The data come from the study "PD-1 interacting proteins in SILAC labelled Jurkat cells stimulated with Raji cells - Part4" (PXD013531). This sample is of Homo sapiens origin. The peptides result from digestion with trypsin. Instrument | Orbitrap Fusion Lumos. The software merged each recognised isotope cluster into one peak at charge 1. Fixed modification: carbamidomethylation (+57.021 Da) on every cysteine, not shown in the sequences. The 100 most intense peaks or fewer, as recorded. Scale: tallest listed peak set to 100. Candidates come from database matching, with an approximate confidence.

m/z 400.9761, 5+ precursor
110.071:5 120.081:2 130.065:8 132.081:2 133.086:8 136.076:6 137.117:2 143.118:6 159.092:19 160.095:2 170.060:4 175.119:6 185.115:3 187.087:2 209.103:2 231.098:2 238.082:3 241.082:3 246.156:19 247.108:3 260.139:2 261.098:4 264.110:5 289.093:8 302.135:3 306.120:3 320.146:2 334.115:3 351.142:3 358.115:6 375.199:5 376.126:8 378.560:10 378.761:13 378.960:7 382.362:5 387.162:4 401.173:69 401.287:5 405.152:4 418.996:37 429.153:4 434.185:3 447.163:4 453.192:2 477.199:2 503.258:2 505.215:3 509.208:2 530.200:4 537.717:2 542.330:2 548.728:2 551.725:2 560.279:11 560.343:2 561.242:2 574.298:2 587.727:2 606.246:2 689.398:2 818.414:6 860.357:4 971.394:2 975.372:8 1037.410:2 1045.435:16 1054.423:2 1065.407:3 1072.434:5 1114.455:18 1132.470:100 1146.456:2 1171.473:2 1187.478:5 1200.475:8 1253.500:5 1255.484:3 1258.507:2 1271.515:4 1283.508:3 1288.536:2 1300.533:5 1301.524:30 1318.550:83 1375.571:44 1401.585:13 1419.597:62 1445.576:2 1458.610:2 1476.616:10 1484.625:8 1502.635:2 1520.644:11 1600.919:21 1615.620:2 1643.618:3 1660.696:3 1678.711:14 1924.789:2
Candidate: unknown
Neutral mass: 1999.844 Da